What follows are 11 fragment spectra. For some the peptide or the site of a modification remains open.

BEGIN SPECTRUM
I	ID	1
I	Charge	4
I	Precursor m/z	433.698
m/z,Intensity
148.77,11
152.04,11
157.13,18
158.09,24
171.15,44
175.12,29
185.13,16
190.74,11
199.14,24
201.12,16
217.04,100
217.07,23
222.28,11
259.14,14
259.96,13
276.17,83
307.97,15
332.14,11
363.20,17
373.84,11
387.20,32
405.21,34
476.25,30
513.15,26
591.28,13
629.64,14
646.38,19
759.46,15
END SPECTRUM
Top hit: SIEPGSDYYELSDTR - about even, 60%
Assigned peaks: 158.09 -> y1-NH3, 175.12 -> y1, 201.12 -> b2, 259.14 -> y2-NH3, 276.17 -> y2

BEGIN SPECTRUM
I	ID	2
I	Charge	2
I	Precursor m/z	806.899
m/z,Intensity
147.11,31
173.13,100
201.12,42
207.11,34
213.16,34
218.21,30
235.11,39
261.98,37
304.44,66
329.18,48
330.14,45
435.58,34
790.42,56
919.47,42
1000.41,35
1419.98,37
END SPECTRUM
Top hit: TVQAFM(ox)EGSASEVLK - highly likely, 90%
Matched intensity: 50%
Assigned peaks: 147.11 -> y1, 173.13 -> a2, 201.12 -> b2, 213.16 -> internal-VL, 329.18 -> b3, 790.42 -> y8, 919.47 -> y9

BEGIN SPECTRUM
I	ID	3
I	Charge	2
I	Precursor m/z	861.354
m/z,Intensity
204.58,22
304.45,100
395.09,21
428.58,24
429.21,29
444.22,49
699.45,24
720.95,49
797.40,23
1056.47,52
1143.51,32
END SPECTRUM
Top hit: QDGDYSPDNSAQPGDR - about even, 60%
Assigned peaks: 444.22 -> y4, 1056.47 -> y10, 1143.51 -> y11

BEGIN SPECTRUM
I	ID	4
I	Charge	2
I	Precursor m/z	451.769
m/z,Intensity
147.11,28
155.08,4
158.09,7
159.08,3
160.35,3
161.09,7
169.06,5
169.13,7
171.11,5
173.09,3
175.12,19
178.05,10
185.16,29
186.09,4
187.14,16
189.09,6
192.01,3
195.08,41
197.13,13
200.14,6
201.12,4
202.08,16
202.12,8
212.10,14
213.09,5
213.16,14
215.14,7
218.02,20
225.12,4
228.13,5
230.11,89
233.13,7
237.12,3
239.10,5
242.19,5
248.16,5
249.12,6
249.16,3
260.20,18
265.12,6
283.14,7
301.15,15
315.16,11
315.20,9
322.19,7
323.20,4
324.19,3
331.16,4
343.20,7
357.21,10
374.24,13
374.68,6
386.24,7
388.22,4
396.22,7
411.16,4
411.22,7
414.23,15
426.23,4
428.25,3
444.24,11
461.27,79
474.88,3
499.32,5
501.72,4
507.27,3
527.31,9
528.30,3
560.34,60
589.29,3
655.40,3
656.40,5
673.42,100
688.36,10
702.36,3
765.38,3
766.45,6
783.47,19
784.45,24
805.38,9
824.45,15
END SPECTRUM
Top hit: TQLVSNLK - almost certain, 99%
Matched intensity: 63%
Assigned peaks: 147.11 -> y1, 185.16 -> internal-LV-CO, 200.14 -> internal-NL-CO, 202.08 -> internal-SN, 202.12 -> a2, 212.10 -> b2-H2O, 213.09 -> b2-NH3, 213.16 -> internal-LV, 228.13 -> internal-NL, 230.11 -> b2, 242.19 -> y2-H2O, 260.20 -> y2, 283.14 -> internal-VSN-H2O, 301.15 -> internal-VSN, 315.16 -> internal-SNL, 315.20 -> a3, 343.20 -> b3, 357.21 -> y3-NH3, 374.24 -> y3, 414.23 -> internal-LVSN, 428.25 -> internal-QLVS, 444.24 -> y4-NH3, 461.27 -> y4, 560.34 -> y5, 656.40 -> y6-NH3, 673.42 -> y6, 783.47 -> y7-H2O, 784.45 -> y7-NH3

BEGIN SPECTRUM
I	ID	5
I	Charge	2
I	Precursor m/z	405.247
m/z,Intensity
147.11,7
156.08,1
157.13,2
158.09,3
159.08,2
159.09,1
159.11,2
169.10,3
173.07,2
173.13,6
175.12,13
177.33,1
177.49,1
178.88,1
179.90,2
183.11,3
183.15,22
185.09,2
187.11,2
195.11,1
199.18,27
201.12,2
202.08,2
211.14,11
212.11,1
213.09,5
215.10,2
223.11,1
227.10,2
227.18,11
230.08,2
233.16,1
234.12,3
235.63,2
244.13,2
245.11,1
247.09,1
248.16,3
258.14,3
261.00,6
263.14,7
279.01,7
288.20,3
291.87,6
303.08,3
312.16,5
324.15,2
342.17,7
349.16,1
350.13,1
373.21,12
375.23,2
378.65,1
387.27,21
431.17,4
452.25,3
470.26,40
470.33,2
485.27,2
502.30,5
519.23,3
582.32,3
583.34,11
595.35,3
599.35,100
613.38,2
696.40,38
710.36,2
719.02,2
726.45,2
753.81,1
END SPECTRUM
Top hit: LPPDVLR - almost certain, 99%
Matched intensity: 51%
Assigned peaks: 158.09 -> y1-NH3, 175.12 -> y1, 183.15 -> a2, 185.09 -> internal-PD-CO, 187.11 -> internal-DV-CO, 195.11 -> internal-PP, 211.14 -> b2, 213.09 -> internal-PD, 215.10 -> internal-DV, 288.20 -> y2, 312.16 -> internal-PDV, 387.27 -> y3, 485.27 -> y4-NH3, 502.30 -> y4, 582.32 -> y5-NH3, 599.35 -> y5, 696.40 -> y6

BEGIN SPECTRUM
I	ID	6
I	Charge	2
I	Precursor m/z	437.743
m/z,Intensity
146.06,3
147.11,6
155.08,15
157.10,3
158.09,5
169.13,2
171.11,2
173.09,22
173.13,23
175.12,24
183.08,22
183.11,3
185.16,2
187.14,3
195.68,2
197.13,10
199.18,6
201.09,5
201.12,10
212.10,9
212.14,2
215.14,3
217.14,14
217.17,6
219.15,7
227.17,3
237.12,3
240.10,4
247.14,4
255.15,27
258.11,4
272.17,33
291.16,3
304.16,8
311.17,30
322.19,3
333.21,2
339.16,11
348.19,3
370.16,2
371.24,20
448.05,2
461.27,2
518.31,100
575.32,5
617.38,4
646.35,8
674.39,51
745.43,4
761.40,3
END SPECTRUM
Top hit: EAGVFVPR - almost certain, 99%
Matched intensity: 67%
Assigned peaks: 157.10 -> internal-GV, 158.09 -> y1-NH3, 169.13 -> internal-VP-CO, 173.09 -> a2, 175.12 -> y1, 183.08 -> b2-H2O, 197.13 -> internal-VP, 201.09 -> b2, 219.15 -> internal-VF-CO, 240.10 -> b3-H2O, 247.14 -> internal-VF, 255.15 -> y2-NH3, 258.11 -> b3, 272.17 -> y2, 304.16 -> internal-GVF, 339.16 -> b4-H2O, 371.24 -> y3, 518.31 -> y4, 617.38 -> y5, 674.39 -> y6

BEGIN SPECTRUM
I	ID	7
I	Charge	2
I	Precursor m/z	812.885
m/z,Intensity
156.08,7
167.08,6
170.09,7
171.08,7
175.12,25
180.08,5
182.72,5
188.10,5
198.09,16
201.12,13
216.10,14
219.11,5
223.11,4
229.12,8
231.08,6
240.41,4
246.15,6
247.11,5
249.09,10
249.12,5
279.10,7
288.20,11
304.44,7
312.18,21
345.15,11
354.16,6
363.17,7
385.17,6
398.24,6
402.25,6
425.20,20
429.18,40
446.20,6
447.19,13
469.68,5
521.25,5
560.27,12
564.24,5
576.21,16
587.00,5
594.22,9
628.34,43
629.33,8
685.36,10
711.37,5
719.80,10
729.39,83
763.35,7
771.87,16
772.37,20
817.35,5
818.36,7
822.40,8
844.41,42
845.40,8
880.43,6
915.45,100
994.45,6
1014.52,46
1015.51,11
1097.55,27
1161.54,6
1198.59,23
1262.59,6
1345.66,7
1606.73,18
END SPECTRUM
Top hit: QSFTM(ox)VADTPENLR - almost certain, 99%
Matched intensity: 57%
Assigned peaks: 175.12 -> y1, 188.10 -> a2, 198.09 -> b2-H2O, 216.10 -> b2, 219.11 -> internal-M(ox)V-CO, 231.08 -> internal-TM(ox)-H2O, 247.11 -> internal-M(ox)V, 249.09 -> internal-TM(ox), 249.12 -> internal-FT, 288.20 -> y2, 345.15 -> b3-H2O, 363.17 -> b3, 402.25 -> y3, 446.20 -> b4-H2O, 447.19 -> b4-NH3, 594.22 -> b5-NH3, 628.34 -> y5, 711.37 -> y6-H2O, 729.39 -> y6, 763.35 -> b7-H2O, 844.41 -> y7, 915.45 -> y8, 1014.52 -> y9, 1097.55 -> y10-CH4SO, 1161.54 -> y10, 1262.59 -> y11

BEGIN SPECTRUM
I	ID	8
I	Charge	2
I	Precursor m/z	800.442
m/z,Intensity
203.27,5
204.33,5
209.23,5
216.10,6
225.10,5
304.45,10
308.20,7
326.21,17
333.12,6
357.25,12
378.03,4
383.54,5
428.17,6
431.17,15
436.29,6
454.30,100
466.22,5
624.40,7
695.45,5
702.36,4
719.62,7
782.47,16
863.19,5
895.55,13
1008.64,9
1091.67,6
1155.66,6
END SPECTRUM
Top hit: ASTNAM(ox)LISAGLPPLK - almost certain, 99%
Matched intensity: 69%
Assigned peaks: 216.10 -> internal-TN, 308.20 -> internal-LPP, 333.12 -> internal-NAM(ox), 357.25 -> y3, 428.17 -> b5-NH3, 436.29 -> y4-H2O, 454.30 -> y4, 624.40 -> y6, 695.45 -> y7, 782.47 -> y8, 895.55 -> y9, 1008.64 -> y10, 1091.67 -> y11-CH4SO, 1155.66 -> y11

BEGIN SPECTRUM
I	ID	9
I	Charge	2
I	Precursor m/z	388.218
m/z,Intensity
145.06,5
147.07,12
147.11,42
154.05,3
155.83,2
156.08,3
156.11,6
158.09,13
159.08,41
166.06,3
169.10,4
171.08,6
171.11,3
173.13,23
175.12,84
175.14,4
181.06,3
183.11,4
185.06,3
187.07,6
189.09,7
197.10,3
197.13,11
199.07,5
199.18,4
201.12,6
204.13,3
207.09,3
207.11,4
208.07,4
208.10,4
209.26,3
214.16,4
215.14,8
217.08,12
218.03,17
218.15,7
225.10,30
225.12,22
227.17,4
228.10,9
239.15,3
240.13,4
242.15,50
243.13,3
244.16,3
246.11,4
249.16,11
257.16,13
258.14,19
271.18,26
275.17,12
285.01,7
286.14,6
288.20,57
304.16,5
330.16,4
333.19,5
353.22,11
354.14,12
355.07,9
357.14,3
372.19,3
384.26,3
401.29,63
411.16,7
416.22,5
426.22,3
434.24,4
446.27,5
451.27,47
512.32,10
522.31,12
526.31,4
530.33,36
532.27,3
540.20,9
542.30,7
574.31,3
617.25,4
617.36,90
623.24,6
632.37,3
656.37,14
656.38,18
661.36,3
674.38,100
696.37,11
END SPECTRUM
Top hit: TGSEIIR - almost certain, 99%
Matched intensity: 53%
Assigned peaks: 145.06 -> internal-GS, 158.09 -> y1-NH3, 159.08 -> b2, 175.12 -> y1, 189.09 -> internal-SE-CO, 199.07 -> internal-SE-H2O, 199.18 -> internal-II-CO, 215.14 -> internal-EI-CO, 217.08 -> internal-SE, 225.12 -> internal-EI-H2O, 227.17 -> internal-II, 228.10 -> b3-H2O, 243.13 -> internal-EI, 246.11 -> b3, 271.18 -> y2-NH3, 288.20 -> y2, 330.16 -> internal-SEI, 357.14 -> b4-H2O, 384.26 -> y3-NH3, 401.29 -> y3, 512.32 -> y4-H2O, 530.33 -> y4, 617.36 -> y5, 656.37 -> y6-H2O, 674.38 -> y6

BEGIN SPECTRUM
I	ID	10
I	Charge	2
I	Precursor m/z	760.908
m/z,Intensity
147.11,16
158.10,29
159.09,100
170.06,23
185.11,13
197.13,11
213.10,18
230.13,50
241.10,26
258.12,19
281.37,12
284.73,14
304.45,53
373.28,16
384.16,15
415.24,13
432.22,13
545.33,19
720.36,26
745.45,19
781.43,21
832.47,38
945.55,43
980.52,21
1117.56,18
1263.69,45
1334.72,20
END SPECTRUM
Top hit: WAGGGFLSTVGDLLK - almost certain, 99%
Matched intensity: 54%
Assigned peaks: 147.11 -> y1, 159.09 -> immonium W, 230.13 -> a2, 258.12 -> b2, 373.28 -> y3, 545.33 -> y5, 745.45 -> y7, 832.47 -> y8, 945.55 -> y9, 1263.69 -> y13, 1334.72 -> y14

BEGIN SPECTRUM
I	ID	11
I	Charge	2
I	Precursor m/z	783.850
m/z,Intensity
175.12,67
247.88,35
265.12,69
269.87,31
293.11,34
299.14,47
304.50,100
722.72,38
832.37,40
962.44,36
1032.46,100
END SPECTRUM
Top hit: EYLEAEENGDLER - highly likely, 90%
Matched intensity: 52%
Assigned peaks: 175.12 -> y1, 265.12 -> a2, 293.11 -> b2, 832.37 -> y7, 1032.46 -> y9

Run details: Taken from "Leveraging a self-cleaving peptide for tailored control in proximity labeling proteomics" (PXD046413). The sample was taken from Homo sapiens. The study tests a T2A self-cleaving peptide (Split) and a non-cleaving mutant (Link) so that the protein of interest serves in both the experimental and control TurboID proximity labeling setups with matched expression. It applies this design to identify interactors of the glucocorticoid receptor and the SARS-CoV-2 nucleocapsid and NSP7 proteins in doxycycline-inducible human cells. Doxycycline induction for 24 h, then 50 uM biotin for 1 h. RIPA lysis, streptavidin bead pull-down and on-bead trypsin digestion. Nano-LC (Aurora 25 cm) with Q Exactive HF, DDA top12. The sample was digested using trypsin. Recorded on Q Exactive HF. Multiply charged fragments may be listed at their singly charged m/z, since the data were charge-deconvoluted.